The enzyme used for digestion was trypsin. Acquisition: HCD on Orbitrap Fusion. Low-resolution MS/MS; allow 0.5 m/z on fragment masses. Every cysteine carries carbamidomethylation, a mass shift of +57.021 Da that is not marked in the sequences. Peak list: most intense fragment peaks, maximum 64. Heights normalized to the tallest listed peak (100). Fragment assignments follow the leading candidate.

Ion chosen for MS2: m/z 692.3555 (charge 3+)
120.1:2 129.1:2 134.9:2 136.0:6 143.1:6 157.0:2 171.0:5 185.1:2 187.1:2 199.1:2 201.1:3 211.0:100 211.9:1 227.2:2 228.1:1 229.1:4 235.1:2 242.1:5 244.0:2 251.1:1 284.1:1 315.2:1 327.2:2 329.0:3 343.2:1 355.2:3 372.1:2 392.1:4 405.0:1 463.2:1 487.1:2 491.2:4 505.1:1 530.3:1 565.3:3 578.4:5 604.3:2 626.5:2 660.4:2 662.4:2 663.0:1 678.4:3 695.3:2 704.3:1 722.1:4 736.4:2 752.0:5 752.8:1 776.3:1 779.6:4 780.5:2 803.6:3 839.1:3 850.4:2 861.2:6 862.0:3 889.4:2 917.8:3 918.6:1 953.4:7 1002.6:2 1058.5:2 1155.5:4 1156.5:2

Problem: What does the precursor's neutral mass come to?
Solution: By the relation M = (m/z − 1.00728) × 3, M is 2074.045 Da.

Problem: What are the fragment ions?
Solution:
565.3: y4
678.4: y5 +L
779.6: y14++
953.4: y17++ +ALY
171.0: b2 +AV
242.1: b3 +A
355.2: b4 +L
660.4: y5-H2O
143.1: a2
120.1: F immonium
136.0: Y immonium

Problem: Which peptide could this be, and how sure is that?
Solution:
1. AVALYSFAGEESGDLPFR[+10.0083]K[+8.0142]: 99%